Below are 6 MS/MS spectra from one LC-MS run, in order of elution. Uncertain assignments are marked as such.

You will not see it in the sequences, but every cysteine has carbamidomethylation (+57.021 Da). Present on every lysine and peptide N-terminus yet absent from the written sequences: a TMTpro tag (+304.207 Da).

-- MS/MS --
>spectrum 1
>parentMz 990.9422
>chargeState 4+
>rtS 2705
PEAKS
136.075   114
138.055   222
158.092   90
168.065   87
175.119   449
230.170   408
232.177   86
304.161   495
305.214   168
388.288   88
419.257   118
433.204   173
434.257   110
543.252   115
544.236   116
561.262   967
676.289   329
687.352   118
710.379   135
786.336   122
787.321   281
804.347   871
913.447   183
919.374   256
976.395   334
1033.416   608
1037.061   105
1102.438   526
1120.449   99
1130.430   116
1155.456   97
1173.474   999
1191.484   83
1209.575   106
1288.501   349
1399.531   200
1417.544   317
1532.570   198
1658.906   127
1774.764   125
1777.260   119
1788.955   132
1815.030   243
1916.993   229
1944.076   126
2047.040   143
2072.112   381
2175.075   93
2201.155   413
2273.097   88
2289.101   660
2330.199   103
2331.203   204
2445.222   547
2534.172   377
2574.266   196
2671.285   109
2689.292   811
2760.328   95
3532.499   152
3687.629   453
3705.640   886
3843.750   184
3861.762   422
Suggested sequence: EKEKEEEEEEEDEDAS[+79.9663]GGDQDQEER - confident
What each peak is:
175.119 y_1 +R
304.161 y_2 +E
433.204 y_3 +E
561.262 y_4 +Q
676.289 y_5 +D
804.347 y_6 +Q
919.374 y_7 +D
976.395 y_8 +G
1033.416 y_9 +G
434.257 b_1 +E
1815.030 b_7
1944.076 b_8 +E
1037.061 b_9++ +E
2331.203 b_11 +EE
158.092 y_1-NH3
543.252 y_4-H2O
544.236 y_4-NH3
786.336 y_6-H2O
787.321 y_6-NH3
1102.438 y_10-H3PO4
1173.474 y_11-H3PO4
1288.501 y_12-H3PO4
1417.544 y_13-H3PO4
1532.570 y_14-H3PO4
305.214 intact tag

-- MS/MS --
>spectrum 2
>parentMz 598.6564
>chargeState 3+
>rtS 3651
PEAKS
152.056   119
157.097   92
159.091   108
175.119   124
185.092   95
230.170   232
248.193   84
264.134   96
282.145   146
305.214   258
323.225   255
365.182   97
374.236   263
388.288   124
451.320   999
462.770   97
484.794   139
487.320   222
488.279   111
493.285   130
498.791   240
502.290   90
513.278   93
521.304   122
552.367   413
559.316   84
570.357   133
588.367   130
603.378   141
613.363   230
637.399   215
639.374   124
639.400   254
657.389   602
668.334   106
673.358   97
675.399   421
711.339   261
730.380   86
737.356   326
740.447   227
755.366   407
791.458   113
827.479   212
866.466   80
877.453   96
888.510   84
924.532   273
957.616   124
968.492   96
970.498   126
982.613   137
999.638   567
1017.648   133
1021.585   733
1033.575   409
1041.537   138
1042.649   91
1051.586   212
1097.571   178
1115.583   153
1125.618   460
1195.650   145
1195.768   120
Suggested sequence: S[+79.9663]ITSPPSTSTK - confident
What each peak is:
451.320 y_1 +K
552.367 y_2 +T
639.400 y_3 +S
740.447 y_4 +T
827.479 y_5 +S
924.532 y_6 +P
462.770 y_6++
1021.585 y_7 +P
502.290 y_7-H2O++
487.320 b_2-H3PO4
588.367 b_3-H3PO4
668.334 b_3-H2O
675.399 b_4-H3PO4
755.366 b_4-H2O
264.134 internal-SPP-H2O
282.145 internal-SPP
305.214 intact tag

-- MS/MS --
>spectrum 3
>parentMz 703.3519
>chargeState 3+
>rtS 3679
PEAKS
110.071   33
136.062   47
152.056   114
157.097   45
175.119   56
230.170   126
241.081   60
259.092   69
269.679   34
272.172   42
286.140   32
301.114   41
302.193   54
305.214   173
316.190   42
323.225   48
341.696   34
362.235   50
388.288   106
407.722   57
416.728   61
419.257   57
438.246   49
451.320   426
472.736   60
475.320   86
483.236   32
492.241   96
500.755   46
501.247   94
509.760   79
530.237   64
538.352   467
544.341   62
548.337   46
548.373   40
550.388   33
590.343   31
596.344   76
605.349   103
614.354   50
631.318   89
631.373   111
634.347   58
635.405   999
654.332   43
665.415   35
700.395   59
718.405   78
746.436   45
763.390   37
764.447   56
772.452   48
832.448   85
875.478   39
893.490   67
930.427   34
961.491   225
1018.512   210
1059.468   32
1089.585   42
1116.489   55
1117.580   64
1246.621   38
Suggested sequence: GIS[+79.9663]SSNEGVEEPSK - likely or GISS[+79.9663]SNEGVEEPSK - unlikely
What each peak is (top candidate):
451.320 y_1 +K
538.352 y_2 +S
269.679 y_2++
635.405 y_3 +P
764.447 y_4 +E
893.490 y_5 +E
362.235 b_1 +G
475.320 b_2 +I
930.427 b_6
1059.468 b_7 +E
1116.489 b_8 +G
746.436 y_4-H2O
875.478 y_5-H2O
438.246 y_5-H2O++
544.341 b_3-H3PO4
631.373 b_4-H3PO4
718.405 b_5-H3PO4
832.448 b_6-H3PO4
961.491 b_7-H3PO4
1018.512 b_8-H3PO4
1117.580 b_9-H3PO4
1246.621 b_10-H3PO4
157.097 internal-GV
241.081 internal-EE-H2O
259.092 internal-EE
286.140 internal-EGV
301.114 internal-NEG
305.214 intact tag

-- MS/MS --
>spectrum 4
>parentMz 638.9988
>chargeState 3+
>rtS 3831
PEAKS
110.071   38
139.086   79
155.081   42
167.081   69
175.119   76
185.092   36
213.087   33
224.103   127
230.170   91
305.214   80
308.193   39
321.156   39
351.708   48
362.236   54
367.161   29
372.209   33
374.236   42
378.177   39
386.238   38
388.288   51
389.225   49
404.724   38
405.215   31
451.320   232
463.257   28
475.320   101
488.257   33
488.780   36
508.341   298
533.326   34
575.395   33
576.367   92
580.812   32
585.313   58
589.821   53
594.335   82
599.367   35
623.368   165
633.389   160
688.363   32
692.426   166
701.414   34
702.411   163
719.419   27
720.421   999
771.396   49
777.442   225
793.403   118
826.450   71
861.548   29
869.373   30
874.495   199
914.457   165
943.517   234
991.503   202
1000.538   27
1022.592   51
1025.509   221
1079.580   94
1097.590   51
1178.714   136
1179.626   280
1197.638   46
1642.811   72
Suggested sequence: GLTGS[+79.9663]PGSPGPDGK - confident
What each peak is:
451.320 y_1 +K
508.341 y_2 +G
623.368 y_3 +D
720.421 y_4 +P
777.442 y_5 +G
389.225 y_5++
874.495 y_6 +P
362.236 b_1 +G
475.320 b_2 +L
576.367 b_3 +T
633.389 b_4 +G
351.708 y_4-H2O++
1000.538 y_8-H2O
702.411 b_5-H3PO4
943.517 b_8-H3PO4
1097.590 b_10-H3PO4
155.081 internal-PG
167.081 internal-SP-H2O
185.092 internal-SP
213.087 internal-PD
367.161 internal-PGPD
305.214 intact tag

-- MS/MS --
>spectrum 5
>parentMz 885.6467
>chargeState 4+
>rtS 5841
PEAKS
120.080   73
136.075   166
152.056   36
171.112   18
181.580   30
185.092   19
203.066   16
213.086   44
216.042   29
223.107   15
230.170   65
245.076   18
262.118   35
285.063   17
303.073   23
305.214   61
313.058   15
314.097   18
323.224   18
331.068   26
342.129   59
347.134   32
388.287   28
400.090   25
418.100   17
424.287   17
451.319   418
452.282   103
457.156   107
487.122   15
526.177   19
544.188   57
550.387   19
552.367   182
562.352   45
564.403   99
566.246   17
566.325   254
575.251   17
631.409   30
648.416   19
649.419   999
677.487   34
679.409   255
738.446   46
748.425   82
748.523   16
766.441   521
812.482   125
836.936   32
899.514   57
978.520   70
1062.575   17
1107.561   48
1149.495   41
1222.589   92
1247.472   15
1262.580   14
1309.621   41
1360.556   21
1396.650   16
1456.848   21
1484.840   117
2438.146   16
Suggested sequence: FNISPDEDSSS[+79.9663]YSSNSDFNYSYPTK - unlikely or FNISPDEDSSSYSSNS[+79.9663]DFNYSYPTK - unlikely or FNISPDEDSSSYS[+79.9663]SNSDFNYSYPTK - unlikely or FNISPDEDSSSYSS[+79.9663]NSDFNYSYPTK - unlikely
What each peak is (top candidate):
451.319 y_1 +K
552.367 y_2 +T
649.419 y_3 +P
812.482 y_4 +Y
899.514 y_5 +S
1062.575 y_6 +Y
452.282 b_1 +F
566.325 b_2 +N
679.409 b_3 +I
766.441 b_4 +S
978.520 b_6 +PD
1107.561 b_7 +E
1222.589 b_8 +D
1309.621 b_9 +S
1396.650 b_10 +S
631.409 y_3-H2O
748.425 b_4-H2O
424.287 a_1
738.446 a_4
185.092 internal-SP
203.066 internal-DS
213.086 internal-PD
245.076 internal-DE
262.118 internal-FN
303.073 internal-S[+79.9663]Y-CO
313.058 internal-S[+79.9663]Y-H2O
331.068 internal-S[+79.9663]Y
342.129 internal-PDE
400.090 internal-SS[+79.9663]Y-H2O
418.100 internal-SS[+79.9663]Y
457.156 internal-PDED
544.188 internal-PDEDS
120.080 F immonium
136.075 Y immonium
305.214 intact tag

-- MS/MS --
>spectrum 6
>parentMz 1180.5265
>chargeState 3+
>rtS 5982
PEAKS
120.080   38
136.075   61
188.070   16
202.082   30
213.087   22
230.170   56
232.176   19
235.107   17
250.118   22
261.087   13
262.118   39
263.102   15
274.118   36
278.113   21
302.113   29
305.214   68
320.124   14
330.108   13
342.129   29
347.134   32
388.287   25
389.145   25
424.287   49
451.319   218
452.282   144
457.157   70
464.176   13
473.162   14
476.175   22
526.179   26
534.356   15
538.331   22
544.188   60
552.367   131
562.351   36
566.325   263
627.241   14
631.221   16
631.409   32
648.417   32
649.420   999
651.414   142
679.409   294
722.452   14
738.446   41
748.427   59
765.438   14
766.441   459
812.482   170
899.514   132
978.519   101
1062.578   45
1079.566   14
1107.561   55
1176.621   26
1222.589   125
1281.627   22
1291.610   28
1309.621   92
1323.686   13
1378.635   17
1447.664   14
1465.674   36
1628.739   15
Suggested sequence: FNISPDEDSS[+79.9663]SYSSNSDFNYSYPTK - unlikely or FNISPDEDSSS[+79.9663]YSSNSDFNYSYPTK - unlikely or FNISPDEDSSSYSS[+79.9663]NSDFNYSYPTK - unlikely or FNISPDEDSSSYSSNS[+79.9663]DFNYSYPTK - unlikely
What each peak is (top candidate):
451.319 y_1 +K
552.367 y_2 +T
649.420 y_3 +P
812.482 y_4 +Y
899.514 y_5 +S
1062.578 y_6 +Y
1176.621 y_7 +N
1323.686 y_8 +F
452.282 b_1 +F
566.325 b_2 +N
679.409 b_3 +I
766.441 b_4 +S
978.519 b_6 +PD
1107.561 b_7 +E
1222.589 b_8 +D
1309.621 b_9 +S
534.356 y_2-H2O
631.409 y_3-H2O
748.427 b_4-H2O
1291.610 b_9-H2O
1378.635 b_10-H3PO4
1465.674 b_11-H3PO4
1628.739 b_12-H3PO4
424.287 a_1
538.331 a_2
651.414 a_3
738.446 a_4
1079.566 a_7
1281.627 a_9
202.082 internal-SN
213.087 internal-PD
235.107 internal-DF-CO
250.118 internal-NY-CO
262.118 internal-FN
263.102 internal-DF
278.113 internal-NY
342.129 internal-PDE
457.157 internal-PDED
464.176 internal-NSDF
544.188 internal-PDEDS
120.080 F immonium
136.075 Y immonium
305.214 intact tag

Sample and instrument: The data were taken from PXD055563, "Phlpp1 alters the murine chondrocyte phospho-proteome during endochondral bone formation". The sample originates from Mus musculus. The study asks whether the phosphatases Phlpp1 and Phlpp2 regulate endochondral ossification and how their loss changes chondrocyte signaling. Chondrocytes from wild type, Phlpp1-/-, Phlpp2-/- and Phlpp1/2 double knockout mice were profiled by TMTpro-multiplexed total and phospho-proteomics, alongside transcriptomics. The digestion used trypsin. MS used: Orbitrap Fusion Lumos.